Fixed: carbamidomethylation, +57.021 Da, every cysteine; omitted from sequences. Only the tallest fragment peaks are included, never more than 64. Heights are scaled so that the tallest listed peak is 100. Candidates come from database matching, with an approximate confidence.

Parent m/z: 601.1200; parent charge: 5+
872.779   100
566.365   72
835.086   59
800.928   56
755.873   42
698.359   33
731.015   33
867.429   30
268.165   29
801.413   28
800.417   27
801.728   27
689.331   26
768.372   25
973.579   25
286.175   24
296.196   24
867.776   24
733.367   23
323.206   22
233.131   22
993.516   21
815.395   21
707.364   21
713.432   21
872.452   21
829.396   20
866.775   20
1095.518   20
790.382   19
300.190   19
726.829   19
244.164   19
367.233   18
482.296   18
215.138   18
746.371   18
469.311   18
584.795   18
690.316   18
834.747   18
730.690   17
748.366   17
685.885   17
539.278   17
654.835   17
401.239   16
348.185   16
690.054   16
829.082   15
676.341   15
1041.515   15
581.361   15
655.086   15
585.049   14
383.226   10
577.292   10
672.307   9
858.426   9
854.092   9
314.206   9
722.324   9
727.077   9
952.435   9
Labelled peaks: 731.02 = y18+++ | 286.18 = b3 +VVS | 268.17 = b3-H2O | 367.23 = b4-H2O | 581.36 = b6-H2O
Shortlist:
* VVSVLTVLHQDWLNGKEYKCKVSNKG (60%)
* other (40%)
Observed mass: 3000.564 Da

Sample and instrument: The sample is from Homo sapiens. Serum autoantibodies from pemphigus patients were affinity-purified on the autoantigen desmoglein, and the bound and unbound antibody fractions were sequenced by mass spectrometry. The aim was to define the clonal diversity and variable gene usage of the serum autoantibody response and compare it with genetic (phage display) data. Some patients were sampled repeatedly over years to follow clonal dynamics. The sample: material: serum antibodies; extract: desmoglein affinity-purified (bound) fraction; method: LC-MS/MS, Q Exactive Plus. Precursors were fragmented using HCD.